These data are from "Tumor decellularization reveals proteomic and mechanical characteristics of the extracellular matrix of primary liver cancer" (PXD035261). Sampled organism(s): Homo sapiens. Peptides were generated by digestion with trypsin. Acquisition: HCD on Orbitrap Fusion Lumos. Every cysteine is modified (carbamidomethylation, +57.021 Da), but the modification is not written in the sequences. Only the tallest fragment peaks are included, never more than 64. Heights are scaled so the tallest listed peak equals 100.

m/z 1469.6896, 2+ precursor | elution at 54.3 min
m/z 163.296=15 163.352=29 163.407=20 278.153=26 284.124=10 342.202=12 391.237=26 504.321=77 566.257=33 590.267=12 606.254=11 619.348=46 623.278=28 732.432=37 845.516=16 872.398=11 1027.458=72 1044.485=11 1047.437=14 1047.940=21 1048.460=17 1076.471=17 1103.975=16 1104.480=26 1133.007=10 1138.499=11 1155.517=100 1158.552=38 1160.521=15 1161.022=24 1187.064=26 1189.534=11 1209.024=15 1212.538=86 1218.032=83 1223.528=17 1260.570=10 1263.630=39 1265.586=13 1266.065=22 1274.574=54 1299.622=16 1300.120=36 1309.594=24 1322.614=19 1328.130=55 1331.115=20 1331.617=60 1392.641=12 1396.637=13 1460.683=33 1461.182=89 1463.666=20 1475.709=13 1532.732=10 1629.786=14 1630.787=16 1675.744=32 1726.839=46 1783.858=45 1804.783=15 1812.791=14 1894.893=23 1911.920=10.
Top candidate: GPEGPQGPP[+15.9949]GHQGPPGPDECEILDIIMK, likely
Matched peaks: 1155.517 = b12; 1461.182 = precursor-NH3++; 1212.538 = b13; 1218.032 = b24++; 504.321 = y4; 1027.458 = b11; 1331.617 = b26++ 13C; 1328.130 = y25++; 1274.574 = b25++; 1726.839 = y15; 619.348 = y5; 1783.858 = y16; 1263.630 = y10; 1158.552 = y21++; 732.432 = y6; 1300.120 = y24++ 13C; 1460.683 = precursor-H2O++; 566.257 = b6; 1675.744 = b18; 623.278 = b7; 1104.480 = b22++ 13C; 278.153 = y2; 1187.064 = y22++; 391.237 = y3; 1309.594 = b14; 1161.022 = b23++ 13C; 1894.893 = y17-NH3; 1266.065 = b25-NH3++; 1047.940 = b21++ 13C; 1463.666 = b16; 1331.115 = b26++; 1322.614 = b26-NH3++; 845.516 = y7; 1299.622 = y24++; 1103.975 = b22++; 1630.787 = y14 13C; 1160.521 = b23++; 1804.783 = b19; 1209.024 = b24-H2O++; 1047.437 = b21++; 1629.786 = y14; 1475.709 = y12; 1396.637 = b27++; 1392.641 = y26++; 590.267 = PP[+15.9949]GHQG internal; 342.202 = ILD internal; 606.254 = b7-NH3; 1138.499 = b12-NH3; 1532.732 = y13; 284.124 = b3; 1911.920 = y17